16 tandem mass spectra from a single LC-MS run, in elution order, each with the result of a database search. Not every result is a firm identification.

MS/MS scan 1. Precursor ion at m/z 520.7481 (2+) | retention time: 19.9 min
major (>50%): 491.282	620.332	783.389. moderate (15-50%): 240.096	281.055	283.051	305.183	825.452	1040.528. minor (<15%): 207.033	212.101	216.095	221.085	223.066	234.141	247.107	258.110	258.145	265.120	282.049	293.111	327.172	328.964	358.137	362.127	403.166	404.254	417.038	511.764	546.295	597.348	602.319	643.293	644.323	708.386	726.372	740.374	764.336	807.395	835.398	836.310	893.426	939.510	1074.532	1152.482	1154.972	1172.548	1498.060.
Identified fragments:
- y3, 305.183
- y4, 404.254
- y5, 491.282
- y6, 620.332
- y7, 783.389
- b2, 258.110
- y6-H2O, 602.319
- y8-H2O, 893.426
- b2-H2O, 240.096
- b3-H2O, 403.166
- internal VSA, 258.145
Best hit: EQYESVSAK
Confidence: near certain, 99%
Alternative assignments: nothing close
Precursor error: -0.5 ppm; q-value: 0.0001; Neutral mass: 1039.482 Da; Order not fixed by the main ion series: E1-Q2, S7-K9

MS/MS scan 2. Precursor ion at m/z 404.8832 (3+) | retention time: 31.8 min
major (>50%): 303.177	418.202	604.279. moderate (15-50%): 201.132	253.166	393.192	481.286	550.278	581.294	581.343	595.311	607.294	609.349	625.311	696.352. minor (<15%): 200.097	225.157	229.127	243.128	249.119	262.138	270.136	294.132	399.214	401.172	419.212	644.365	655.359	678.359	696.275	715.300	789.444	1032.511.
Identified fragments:
- y3, 303.177
- y4, 418.202
- y5, 604.279
- y10²⁺, 550.278
- b5, 481.286
- b6, 609.349
- y2-NH3, 229.127
- y4-NH3, 401.172
- y5-NH3²⁺, 294.132
- b2-NH3, 253.166
Best hit: LRGPGQWDGAR
Confidence: very likely, 90%
Alternative assignments: nothing close
Precursor error: +9.7 ppm; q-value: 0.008; Neutral mass: 1211.628 Da; Order not fixed by the main ion series: R2-G5, G9-R11

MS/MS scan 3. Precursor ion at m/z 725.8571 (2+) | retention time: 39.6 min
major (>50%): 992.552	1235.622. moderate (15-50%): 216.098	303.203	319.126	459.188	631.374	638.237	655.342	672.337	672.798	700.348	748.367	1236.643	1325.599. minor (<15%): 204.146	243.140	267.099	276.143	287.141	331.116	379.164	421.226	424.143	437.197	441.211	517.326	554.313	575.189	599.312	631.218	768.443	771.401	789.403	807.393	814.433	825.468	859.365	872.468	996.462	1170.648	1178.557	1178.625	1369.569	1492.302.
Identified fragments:
- y3, 303.203
- y5, 517.326
- y6, 631.374
- y9, 992.552
- y11, 1178.625
- y12, 1235.622
- b2, 216.098
- b5, 459.188
- internal TYN, 379.164
Best hit: SQGGEPTYNITVGK
Confidence: very likely, 90%
Alternative assignments: nothing close
Precursor error: -7.1 ppm; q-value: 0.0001; Neutral mass: 1449.700 Da; Order not fixed by the main ion series: S1-Q2, G4-E5, P6-Y8, I10-T11, V12-K14

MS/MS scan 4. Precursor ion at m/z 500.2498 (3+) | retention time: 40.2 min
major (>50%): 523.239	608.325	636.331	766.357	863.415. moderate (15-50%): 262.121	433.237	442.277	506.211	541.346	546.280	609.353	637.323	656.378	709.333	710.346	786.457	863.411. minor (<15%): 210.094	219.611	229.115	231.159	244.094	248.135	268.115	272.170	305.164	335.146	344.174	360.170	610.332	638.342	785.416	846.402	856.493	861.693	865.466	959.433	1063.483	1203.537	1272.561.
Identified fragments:
- y4, 546.280
- y5, 709.333
- y6, 766.357
- y7, 863.415
- b5, 523.239
- b5²⁺, 262.121
- b6, 636.331
- y2-NH3, 344.174
- y7-NH3, 846.402
- b5-NH3, 506.211
- a6, 608.325
Best hit: GRDHGLPGYNAWR
Confidence: very likely, 90%
Alternative assignments: nothing close
Precursor error: +3.3 ppm; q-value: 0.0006; Neutral mass: 1497.728 Da; Order not fixed by the main ion series: G1-G5, N10-R13

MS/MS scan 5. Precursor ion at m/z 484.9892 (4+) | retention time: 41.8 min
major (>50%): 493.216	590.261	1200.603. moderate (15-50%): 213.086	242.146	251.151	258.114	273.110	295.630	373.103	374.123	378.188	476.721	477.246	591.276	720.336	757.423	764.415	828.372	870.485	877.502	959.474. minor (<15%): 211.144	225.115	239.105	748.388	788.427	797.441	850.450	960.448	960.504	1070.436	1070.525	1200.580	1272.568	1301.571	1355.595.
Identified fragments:
- y3, 378.188
- y4, 493.216
- y5, 590.261
- y5²⁺, 295.630
- b2, 242.146
- b6, 757.423
- b7, 870.485
- b11, 1200.603
- internal PD, 213.086
- internal HI, 251.151
Best hit: IQLQHHISAGDFPDC[+57.0215]AK
Confidence: very likely, 90%
Alternative assignments: nothing close
Precursor error: +0.8 ppm; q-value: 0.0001; Neutral mass: 1935.928 Da; Order not fixed by the main ion series: I1-Q2, L3-H6, S8-D11, C15-K17

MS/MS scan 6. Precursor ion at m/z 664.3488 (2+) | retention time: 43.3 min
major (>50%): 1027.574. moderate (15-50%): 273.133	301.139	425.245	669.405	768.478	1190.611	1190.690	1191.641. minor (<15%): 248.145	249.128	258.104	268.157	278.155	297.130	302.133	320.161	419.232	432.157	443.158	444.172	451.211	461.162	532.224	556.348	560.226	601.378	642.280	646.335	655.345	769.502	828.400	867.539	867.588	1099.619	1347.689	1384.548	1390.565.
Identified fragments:
- y6, 669.405
- y7, 768.478
- y8, 867.539
- y9, 1027.574
- b3, 461.162
- b4, 560.226
- y4-NH3, 425.245
- b3-H2O, 443.158
- a2, 273.133
- precursor-H2O²⁺, 655.345
Best hit: HYC[+57.0215]VVLNPVAR
Confidence: very likely, 90%
Alternative assignments: nothing close
Precursor error: -2.7 ppm; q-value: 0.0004; Neutral mass: 1326.683 Da; Order not fixed by the main ion series: H1-Y2, L6-R11

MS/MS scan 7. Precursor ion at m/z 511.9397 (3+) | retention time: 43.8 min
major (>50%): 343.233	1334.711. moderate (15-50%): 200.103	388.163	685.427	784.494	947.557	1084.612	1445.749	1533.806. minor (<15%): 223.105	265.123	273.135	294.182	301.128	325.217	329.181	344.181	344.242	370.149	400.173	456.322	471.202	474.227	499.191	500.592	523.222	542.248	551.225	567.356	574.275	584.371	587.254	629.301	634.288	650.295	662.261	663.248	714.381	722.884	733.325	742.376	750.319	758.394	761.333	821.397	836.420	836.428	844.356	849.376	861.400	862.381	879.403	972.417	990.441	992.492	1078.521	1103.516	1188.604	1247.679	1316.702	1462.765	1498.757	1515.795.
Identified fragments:
- y3, 343.233
- y4, 456.322
- y5, 584.371
- y6, 685.427
- y7, 784.494
- y8, 947.557
- y9, 1084.612
- y10, 1247.679
- y11, 1334.711
- y12, 1462.765
- b2, 200.103
- b5, 587.254
- b6, 750.319
- b7, 849.376
- y5-NH3, 567.356
- y11-H2O, 1316.702
- y12-NH3, 1445.749
- y12-H2O²⁺, 722.884
- a7, 821.397
- precursor, 1533.806
- internal YH-CO, 273.135
- internal YH, 301.128
- internal VTQ, 329.181
- internal SYH-H2O, 370.149
- internal SYH, 388.163
- internal SYHY, 551.225
Best hit: AQSYHYVTQLPVK
Confidence: near certain, 99%
Alternative assignments: nothing close
Precursor error: -0.9 ppm; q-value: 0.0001; Neutral mass: 1532.797 Da; Order not fixed by the main ion series: P11-K13

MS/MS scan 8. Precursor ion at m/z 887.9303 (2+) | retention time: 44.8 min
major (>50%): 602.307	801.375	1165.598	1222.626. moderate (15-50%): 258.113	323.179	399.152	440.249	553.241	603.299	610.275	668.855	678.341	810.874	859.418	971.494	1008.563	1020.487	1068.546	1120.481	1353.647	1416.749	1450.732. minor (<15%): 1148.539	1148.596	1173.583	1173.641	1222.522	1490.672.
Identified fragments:
- y9, 801.375
- y11, 971.494
- y12, 1068.546
- y13, 1165.598
- y14, 1222.626
- y19²⁺, 859.418
- b6, 553.241
- b7, 610.275
- b14, 1173.583
- y14-NH3²⁺, 603.299
Best hit: GPPGPM[+15.9949]GPPGLAGAPGESGR
Confidence: toss-up, 45%
Alternative assignments: GPP[+15.9949]GPMGPPGLAGAPGESGR (toss-up, 40%)
The doubt is over which residue is modified.
Neutral mass: 1773.846 Da

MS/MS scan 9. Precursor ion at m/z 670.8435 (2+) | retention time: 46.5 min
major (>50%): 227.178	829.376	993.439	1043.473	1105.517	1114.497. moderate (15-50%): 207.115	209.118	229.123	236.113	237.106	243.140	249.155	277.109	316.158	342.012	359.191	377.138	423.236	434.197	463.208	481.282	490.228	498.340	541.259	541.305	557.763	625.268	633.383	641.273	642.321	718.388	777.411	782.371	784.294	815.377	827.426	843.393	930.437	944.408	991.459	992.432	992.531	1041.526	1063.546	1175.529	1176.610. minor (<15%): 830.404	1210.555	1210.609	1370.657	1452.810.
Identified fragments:
- y6, 815.377
- y7, 944.408
- y8, 1043.473
- y9, 1114.497
- y9²⁺, 557.763
- b2, 227.178
- y10-NH3, 1210.555
Best hit: LLAVEWC[+57.0215]HQGK
Confidence: very likely, 90%
Alternative assignments: nothing close
Precursor error: +1.3 ppm; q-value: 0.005; Neutral mass: 1339.672 Da; Order not fixed by the main ion series: W6-K11

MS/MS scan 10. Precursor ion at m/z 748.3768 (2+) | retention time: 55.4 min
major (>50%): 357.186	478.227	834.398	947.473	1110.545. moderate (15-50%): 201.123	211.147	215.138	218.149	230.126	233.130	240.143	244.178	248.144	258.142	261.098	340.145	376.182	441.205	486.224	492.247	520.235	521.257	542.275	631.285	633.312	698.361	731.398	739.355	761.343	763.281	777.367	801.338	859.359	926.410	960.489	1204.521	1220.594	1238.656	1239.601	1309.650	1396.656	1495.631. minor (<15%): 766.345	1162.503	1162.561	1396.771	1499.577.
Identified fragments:
- y2, 218.149
- y4, 478.227
- y7, 834.398
- y8, 947.473
- y9, 1110.545
- y11, 1309.650
- y12, 1396.656
- b3, 258.142
- y2-NH3, 201.123
- y10-H2O, 1220.594
- precursor-H2O²⁺, 739.355
- internal YLNE, 520.235
Best hit: VSAQYLNEIEMAK
Confidence: near certain, 99%
Alternative assignments: nothing close
Precursor error: +0.1 ppm; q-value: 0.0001; Neutral mass: 1494.739 Da; Order not fixed by the main ion series: N7-I9, E10-M11, A12-K13

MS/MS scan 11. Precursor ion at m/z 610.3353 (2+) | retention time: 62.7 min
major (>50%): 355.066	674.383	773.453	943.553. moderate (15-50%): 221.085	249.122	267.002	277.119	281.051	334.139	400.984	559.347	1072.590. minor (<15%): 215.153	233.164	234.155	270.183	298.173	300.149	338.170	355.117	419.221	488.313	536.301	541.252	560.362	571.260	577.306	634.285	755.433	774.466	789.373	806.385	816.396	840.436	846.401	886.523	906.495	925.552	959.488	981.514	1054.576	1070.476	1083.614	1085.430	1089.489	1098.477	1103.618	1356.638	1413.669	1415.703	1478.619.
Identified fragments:
- y4, 488.313
- y5, 559.347
- y6, 674.383
- y7, 773.453
- y8, 886.523
- y9, 943.553
- y10, 1072.590
- b2, 277.119
- b3, 334.139
- y7-H2O, 755.433
- y9-H2O, 925.552
- y10-H2O, 1054.576
- a2, 249.122
Best hit: FEGLVDASIIR
Confidence: near certain, 99%
Alternative assignments: nothing close
Precursor error: -3.9 ppm; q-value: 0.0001; Neutral mass: 1218.656 Da; Order not fixed by the main ion series: S8-R11

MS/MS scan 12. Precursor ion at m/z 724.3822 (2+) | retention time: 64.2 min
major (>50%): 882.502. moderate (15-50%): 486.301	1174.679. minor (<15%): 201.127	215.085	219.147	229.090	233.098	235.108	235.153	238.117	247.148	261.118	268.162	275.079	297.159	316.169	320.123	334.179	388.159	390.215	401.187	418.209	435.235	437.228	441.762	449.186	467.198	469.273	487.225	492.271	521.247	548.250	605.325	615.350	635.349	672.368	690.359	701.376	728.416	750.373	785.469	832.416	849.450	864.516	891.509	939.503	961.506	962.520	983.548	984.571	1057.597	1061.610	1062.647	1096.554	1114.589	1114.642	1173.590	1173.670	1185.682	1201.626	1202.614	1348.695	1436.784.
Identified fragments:
- y4, 486.301
- y5, 615.350
- y6, 728.416
- y8, 882.502
- y8²⁺, 441.762
- y9, 983.548
- y9²⁺, 492.271
- y10, 1114.589
- y11, 1201.626
- y12, 1348.695
- b2, 247.148
- b3, 334.179
- y4-NH3, 469.273
- b3-H2O, 316.169
- b5-H2O, 548.250
- a2, 219.147
- internal MT-H2O, 215.085
- internal MT, 233.098
- internal FS, 235.108
- internal FSMT, 467.198
Best hit: VFSMTPGLEPLTR
Confidence: near certain, 99%
Alternative assignments: nothing close
Precursor error: -2.9 ppm; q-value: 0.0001; Neutral mass: 1446.750 Da; Order not fixed by the main ion series: P6-G7, P10-R13

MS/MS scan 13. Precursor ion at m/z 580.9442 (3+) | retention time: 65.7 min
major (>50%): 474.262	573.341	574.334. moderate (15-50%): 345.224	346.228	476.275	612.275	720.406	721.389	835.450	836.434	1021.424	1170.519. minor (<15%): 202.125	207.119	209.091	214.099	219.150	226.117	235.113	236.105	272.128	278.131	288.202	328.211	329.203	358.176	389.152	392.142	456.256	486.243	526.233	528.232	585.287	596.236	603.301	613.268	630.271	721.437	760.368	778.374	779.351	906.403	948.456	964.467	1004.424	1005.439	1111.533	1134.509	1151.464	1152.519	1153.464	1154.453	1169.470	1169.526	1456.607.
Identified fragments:
- y2, 288.202
- y3, 345.224
- y4, 474.262
- y5, 573.341
- y6, 720.406
- y8, 964.467
- y9, 1111.533
- b3, 358.176
- b5²⁺, 272.128
- b8, 906.403
- b9, 1021.424
- y4-H2O, 456.256
- b2-NH3, 226.117
- b5-NH3, 526.233
- b6-H2O, 612.275
- b6-NH3, 613.268
- b10-NH3, 1151.464
- internal FED, 392.142
Best hit: NKDQGSFEDFVEGLR
Confidence: near certain, 99%
Alternative assignments: nothing close
Precursor error: -0.4 ppm; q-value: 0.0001; Neutral mass: 1739.811 Da; Order not fixed by the main ion series: N1-D3, Q4-G5, L14-R15

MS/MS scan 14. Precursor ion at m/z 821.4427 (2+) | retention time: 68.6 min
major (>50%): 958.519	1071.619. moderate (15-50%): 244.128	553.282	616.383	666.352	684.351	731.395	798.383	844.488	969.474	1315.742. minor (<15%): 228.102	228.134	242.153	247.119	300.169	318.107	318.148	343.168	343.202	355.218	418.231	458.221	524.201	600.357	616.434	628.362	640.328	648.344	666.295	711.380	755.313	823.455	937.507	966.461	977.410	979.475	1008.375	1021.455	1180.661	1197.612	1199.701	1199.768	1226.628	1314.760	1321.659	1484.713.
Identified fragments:
- y5, 616.383
- y6, 731.395
- y7, 844.488
- y8, 958.519
- y9, 1071.619
- y10, 1199.701
- y10²⁺, 600.357
- y11, 1314.760
- b6, 684.351
- b7, 798.383
- b11, 1226.628
- b6-H2O, 666.352
- internal LN, 228.134
- internal DK, 244.128
- internal DVDK, 458.221
Best hit: [+42.0106]-ADVDKLNIDSIIQR
Confidence: near certain, 99%
Alternative assignments: nothing close
Precursor error: -1.5 ppm; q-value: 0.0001; Neutral mass: 1640.871 Da; Order not fixed by the main ion series: A1-V3, S10-I11, I12-R14

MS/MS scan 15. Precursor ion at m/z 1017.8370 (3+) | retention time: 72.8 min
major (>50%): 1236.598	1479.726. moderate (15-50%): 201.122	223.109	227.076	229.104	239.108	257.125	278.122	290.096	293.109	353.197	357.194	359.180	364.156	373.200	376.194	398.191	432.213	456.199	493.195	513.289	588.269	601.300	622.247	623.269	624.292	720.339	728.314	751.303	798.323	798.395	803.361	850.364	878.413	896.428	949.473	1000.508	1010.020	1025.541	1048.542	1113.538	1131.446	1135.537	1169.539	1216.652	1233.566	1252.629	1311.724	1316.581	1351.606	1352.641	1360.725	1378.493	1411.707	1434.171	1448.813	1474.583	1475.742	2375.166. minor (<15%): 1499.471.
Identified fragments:
- y3, 376.194
- y6, 751.303
- y7, 850.364
- y10, 1135.537
- y11, 1236.598
- y12, 1351.606
- y13, 1479.726
- y18²⁺, 1010.020
- y21, 2375.166
- y22²⁺, 1252.629
- y24²⁺, 1352.641
- y25²⁺, 1434.171
- internal YEAE, 493.195
Best hit: AIYEAELNELQGQIKDTSVVVEMDNSR
Confidence: very likely, 90%
Alternative assignments: nothing close
Precursor error: +0.8 ppm; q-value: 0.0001; Neutral mass: 3050.489 Da; Order not fixed by the main ion series: A1-I2, E4-A5, L7-E9, L10-I14, S18-V20, E22-D24, N25-R27

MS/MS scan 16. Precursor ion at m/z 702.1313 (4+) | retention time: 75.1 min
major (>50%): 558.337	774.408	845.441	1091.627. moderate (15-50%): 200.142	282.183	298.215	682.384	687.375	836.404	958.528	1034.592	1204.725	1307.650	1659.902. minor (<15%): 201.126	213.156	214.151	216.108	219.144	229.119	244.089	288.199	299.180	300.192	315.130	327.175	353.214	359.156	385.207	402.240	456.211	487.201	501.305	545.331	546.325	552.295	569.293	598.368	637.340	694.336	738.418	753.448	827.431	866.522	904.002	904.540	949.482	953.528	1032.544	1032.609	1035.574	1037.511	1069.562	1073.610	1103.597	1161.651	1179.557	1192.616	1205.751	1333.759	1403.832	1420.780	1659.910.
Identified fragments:
- y2, 288.199
- y3, 402.240
- y4, 501.305
- y5, 558.337
- y6, 687.375
- y7, 774.408
- y8, 845.441
- y9, 958.528
- b2, 201.126
- b3, 300.192
- b7, 598.368
- y8-H2O, 827.431
- y10-NH3, 1069.562
- b3-H2O, 282.183
- internal ADQ, 315.130
- internal TAAD, 359.156
Best hit: VTVIGAGVTLHEALTAADQLASEGVNIR
Confidence: very likely, 90%
Alternative assignments: nothing close
Precursor error: -2.5 ppm; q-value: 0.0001; Neutral mass: 2804.496 Da; Order not fixed by the main ion series: V1-T2, I4-G7, V8-Q19, I27-R28

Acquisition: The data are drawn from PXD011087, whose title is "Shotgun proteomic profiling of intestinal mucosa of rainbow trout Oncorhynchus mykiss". The analysed material came from Oncorhynchus mykiss. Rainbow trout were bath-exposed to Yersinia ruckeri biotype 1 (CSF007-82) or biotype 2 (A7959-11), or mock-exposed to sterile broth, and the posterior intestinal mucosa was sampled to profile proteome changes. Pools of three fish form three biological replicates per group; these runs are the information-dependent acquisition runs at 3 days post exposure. Experimental condition: material: posterior intestinal mucosa; treatment: Yersinia ruckeri biotype 1 (CSF007-82) bath exposure; time: 3 days post exposure; extract: FASP tryptic digest. The digest was prepared with trypsin. Acquisition was done on TripleTOF 5600.